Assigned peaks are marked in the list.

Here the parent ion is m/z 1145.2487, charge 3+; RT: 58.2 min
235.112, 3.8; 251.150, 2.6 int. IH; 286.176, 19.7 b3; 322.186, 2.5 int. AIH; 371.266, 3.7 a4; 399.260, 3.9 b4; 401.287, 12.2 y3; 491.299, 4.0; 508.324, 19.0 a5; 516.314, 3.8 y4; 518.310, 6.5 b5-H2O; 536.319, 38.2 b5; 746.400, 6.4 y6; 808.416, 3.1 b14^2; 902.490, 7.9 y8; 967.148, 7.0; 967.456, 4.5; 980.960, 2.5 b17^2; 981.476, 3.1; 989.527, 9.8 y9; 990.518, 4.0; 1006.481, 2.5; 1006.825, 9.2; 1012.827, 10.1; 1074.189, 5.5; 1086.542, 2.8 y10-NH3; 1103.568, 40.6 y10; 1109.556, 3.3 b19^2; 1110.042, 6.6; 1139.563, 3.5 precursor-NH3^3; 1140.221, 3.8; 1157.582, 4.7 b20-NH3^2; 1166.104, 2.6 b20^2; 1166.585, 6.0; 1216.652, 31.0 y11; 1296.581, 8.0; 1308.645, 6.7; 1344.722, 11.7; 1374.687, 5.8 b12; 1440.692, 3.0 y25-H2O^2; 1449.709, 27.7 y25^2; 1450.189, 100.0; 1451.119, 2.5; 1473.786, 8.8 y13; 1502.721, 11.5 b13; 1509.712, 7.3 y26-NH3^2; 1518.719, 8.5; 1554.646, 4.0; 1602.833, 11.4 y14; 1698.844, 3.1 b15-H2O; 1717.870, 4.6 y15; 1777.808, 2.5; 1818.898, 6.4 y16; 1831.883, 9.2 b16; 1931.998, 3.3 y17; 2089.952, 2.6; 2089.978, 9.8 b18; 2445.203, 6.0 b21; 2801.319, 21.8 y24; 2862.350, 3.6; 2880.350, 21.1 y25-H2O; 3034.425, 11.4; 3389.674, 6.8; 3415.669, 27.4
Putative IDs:
1) TLAIHPWSTTHEQLTDEEKINSGVTEDLIR, probability 99%
Modifications: none
Formula: C149H237N41O52
Theoretical neutral mass: 3432.7161 Da
Mass error: +2.4 ppm
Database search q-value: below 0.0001
From protein: O-acetylhomoserine aminocarboxypropyltransferase (SMACR_02379, A0A8S8ZSU4)
Position in protein: 375-404
Precursor neutral mass: 3432.724 Da
Stretches of unproven order: T1-A3, W7-E12, G23-V24, T25-E26, L28-R30

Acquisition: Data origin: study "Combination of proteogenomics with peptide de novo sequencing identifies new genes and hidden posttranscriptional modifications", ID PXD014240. The biological source of the sample is Sordaria macrospora. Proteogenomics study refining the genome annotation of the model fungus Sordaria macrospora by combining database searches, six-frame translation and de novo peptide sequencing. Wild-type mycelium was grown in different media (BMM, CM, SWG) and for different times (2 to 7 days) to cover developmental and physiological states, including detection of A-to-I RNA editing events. Sample conditions: strain: R19027 (wild type); genotype: wild type; genome: PRJNA391581; material: mycelium; time: 7 days; medium: BMM liquid medium; method: trypsin digestion, pH 8. The proteins underwent trypsin digestion.